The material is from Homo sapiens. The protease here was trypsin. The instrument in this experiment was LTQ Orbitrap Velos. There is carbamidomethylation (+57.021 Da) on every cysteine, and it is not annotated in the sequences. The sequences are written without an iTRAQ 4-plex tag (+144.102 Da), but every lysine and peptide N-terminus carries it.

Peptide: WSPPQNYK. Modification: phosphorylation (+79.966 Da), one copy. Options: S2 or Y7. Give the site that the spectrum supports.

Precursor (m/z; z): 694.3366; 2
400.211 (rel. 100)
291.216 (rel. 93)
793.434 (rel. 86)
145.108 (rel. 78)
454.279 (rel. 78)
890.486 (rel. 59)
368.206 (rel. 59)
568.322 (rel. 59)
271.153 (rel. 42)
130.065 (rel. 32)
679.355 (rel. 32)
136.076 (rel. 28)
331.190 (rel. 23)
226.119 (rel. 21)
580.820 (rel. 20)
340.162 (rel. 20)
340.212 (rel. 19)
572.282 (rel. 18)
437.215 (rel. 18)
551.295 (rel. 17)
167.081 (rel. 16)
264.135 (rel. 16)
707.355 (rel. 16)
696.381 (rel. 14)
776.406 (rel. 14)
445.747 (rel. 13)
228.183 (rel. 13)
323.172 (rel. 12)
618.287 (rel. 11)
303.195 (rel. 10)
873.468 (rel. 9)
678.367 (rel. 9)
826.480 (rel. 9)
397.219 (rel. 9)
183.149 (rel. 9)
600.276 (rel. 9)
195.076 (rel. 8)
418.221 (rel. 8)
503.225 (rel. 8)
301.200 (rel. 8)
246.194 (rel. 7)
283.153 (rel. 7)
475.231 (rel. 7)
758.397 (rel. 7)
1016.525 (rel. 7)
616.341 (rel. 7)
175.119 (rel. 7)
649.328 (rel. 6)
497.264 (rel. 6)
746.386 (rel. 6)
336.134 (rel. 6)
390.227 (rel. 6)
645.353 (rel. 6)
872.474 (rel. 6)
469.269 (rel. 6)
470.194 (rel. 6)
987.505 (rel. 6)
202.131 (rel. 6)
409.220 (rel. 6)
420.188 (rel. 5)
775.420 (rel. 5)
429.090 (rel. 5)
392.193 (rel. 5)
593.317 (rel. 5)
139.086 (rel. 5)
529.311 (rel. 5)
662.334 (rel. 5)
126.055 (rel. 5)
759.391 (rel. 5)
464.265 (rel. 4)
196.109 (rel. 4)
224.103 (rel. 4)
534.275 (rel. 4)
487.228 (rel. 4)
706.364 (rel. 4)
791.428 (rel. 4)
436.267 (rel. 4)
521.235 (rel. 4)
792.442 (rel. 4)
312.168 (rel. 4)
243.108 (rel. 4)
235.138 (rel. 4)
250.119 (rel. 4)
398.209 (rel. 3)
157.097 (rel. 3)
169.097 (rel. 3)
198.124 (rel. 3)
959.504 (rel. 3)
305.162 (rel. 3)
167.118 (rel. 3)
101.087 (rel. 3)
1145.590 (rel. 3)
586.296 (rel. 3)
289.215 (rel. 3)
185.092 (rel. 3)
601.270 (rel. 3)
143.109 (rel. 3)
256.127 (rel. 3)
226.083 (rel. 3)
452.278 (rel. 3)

Ion(s) y2 at 454.279, y5 at 793.434 and y6 at 890.486: match for S2, no match for Y7. The modification is assigned to S2: WS[Phospho]PPQNYK.

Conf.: very strong, 99%
Identified fragments: 291.216 -> y1; 454.279 -> y2; 568.322 -> y3; 696.381 -> y4; 793.434 -> y5; 397.219 -> y5++; 890.486 -> y6; 445.747 -> y6++; 331.190 -> b1; 436.267 -> y2-H2O; 551.295 -> y3-NH3; 678.367 -> y4-H2O; 679.355 -> y4-NH3; 776.406 -> y5-NH3; 873.468 -> y6-NH3; 959.504 -> y7-H3PO4; 400.211 -> b2-H3PO4; 497.264 -> b3-H3PO4; 303.195 -> a1; 470.194 -> a2; 645.353 -> precursor-H3PO4++; 198.124 -> internal PQ-CO; 226.119 -> internal PQ; 243.108 -> internal QN; 323.172 -> internal PPQ; 340.162 -> internal PQN; 437.215 -> internal PPQN; 503.225 -> internal PQNY; 600.276 -> internal PPQNY; 136.076 -> Y immonium; 145.108 -> tag ion; 601.270 -> internal PPQNY 13C